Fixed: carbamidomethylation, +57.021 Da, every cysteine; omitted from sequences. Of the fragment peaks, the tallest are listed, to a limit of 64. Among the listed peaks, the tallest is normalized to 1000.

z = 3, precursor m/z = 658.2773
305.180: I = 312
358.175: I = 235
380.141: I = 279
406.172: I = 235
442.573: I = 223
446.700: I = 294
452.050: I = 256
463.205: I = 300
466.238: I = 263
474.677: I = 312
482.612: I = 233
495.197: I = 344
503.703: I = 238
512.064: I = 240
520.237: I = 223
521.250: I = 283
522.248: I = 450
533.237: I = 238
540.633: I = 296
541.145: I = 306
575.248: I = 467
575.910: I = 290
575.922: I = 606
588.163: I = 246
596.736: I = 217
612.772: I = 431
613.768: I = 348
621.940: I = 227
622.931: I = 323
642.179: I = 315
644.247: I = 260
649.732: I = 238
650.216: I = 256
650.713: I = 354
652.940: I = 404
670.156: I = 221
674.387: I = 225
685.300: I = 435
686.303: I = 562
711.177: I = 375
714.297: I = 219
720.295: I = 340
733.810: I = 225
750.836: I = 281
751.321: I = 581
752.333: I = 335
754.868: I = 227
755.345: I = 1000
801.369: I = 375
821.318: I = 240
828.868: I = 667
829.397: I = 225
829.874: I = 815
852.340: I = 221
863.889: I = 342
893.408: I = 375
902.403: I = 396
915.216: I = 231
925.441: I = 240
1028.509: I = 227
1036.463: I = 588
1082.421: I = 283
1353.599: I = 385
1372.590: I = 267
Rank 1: SCS[Dehydrated]GVEFSTSGHAYTDTGK
Confidence: 20%
Close rivals: S[Dehydrated]CSGVEFSTSGHAYTDTGK (20%); other (60%)
These differ only in where the modification sits.
Assignments, assuming the first: y3 = 305.180 | int YTD = 380.141 | y8++ = 446.700 | y5 = 521.250 | y17+++ = 575.922 | y12++ = 612.772 | y13++ = 686.303 | y14++ = 750.836 | y7 = 755.345 | y16++ = 828.868 | y10 = 1036.463 | y13-H2O = 1353.599

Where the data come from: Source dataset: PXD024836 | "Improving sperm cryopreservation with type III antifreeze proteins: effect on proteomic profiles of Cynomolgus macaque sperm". The study asks how antifreeze protein III (AFP III) protects cynomolgus macaque sperm during cryopreservation. Sperm proteomes of three groups were compared: fresh sperm, sperm frozen-thawed without AFP III, and sperm frozen-thawed with 0.1 µg/ml AFP III. Conditions of this sample: organism: Macaca fascicularis; material: sperm. Digestion of the proteins employed trypsin. The instrument in this experiment was timsTOF Pro.